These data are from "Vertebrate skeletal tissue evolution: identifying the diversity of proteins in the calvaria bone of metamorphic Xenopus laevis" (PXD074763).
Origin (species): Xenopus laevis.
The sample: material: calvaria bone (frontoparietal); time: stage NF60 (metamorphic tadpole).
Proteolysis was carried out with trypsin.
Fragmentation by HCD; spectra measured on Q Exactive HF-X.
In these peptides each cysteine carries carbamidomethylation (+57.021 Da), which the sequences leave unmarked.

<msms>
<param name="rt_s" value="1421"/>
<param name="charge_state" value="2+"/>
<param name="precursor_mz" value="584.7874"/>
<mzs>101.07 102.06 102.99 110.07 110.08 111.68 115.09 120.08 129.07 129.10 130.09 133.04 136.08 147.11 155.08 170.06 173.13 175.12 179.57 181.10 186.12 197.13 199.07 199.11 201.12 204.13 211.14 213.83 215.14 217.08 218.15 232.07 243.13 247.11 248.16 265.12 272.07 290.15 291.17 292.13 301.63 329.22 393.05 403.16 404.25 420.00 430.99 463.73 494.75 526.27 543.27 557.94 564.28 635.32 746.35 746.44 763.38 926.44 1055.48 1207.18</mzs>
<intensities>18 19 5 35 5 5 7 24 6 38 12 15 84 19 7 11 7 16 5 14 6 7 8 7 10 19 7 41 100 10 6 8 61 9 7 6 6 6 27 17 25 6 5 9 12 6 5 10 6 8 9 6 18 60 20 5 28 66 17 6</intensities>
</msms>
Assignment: LEYQACLSGK, near certain, 99%
Calculated mass: 1167.5594 Da
Matched intensity: 66%
Cleavages seen: 9 of 9
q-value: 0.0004
Observed mass: 1167.560 Da
Order not fixed by the main ion series: none
Peak assignments:
  101.07 imm. Q
  102.06 imm. E
  129.10 y1-H2O
  130.09 y1-NH3
  133.04 imm. C(cam)
  136.08 imm. Y
  147.11 y1
  173.13 internal-LS-CO
  186.12 y2-H2O
  201.12 internal-LS
  204.13 y2
  215.14 a2
  232.07 internal-AC
  243.13 b2
  291.17 y3
  292.13 internal-YQ
  404.25 y4
  463.73 y8++
  564.28 y5
  635.32 y6
  746.35 y7-NH3
  763.38 y7
  926.44 y8
  1055.48 y9